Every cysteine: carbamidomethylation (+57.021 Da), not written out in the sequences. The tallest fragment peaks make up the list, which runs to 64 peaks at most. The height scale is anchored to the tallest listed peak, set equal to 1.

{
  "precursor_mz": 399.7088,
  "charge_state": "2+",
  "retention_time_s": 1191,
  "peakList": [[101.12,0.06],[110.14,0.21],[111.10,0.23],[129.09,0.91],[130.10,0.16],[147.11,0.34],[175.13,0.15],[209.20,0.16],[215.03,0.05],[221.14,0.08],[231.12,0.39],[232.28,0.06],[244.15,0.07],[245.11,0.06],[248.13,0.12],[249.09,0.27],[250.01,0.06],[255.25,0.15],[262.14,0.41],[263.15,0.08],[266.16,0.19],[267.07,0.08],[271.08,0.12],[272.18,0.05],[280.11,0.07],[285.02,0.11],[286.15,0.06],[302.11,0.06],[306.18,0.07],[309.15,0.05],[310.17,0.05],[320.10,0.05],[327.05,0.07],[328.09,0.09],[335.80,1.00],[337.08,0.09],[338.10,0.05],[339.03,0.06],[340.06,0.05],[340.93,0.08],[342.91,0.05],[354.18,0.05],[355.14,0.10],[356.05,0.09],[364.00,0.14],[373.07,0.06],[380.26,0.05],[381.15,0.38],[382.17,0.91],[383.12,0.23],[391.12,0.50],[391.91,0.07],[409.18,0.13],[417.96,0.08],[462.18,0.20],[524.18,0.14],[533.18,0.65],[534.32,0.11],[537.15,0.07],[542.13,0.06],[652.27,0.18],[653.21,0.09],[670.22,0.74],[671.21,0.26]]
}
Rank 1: KHAAEDK
Reliability: 99%
Mass error: -0.1 ppm
Intensity explained: 55%
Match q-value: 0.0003
Measured neutral mass: 797.403 Da
Order taken from the database: none
Peak assignments: a1 (101.12); imm H (110.14); y1-H2O (129.09); y1 (147.11); y2-H2O (244.15); b2-H2O (248.13); b2-NH3 (249.09); y2 (262.14); b2 (266.16); a3 (309.15); b3-NH3 (320.10); y6²⁺ (335.80); b3 (337.08); y3-H2O (373.07); y3 (391.12); y4 (462.18); y5 (533.18); y5+i (534.32); b5 (537.15); b6 (652.27); y6 (670.22); y6+i (671.21)

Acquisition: Enzyme used for proteolysis: trypsin. Note that fragmentation was by HCD. Fragment m/z values are accurate only to about 0.5.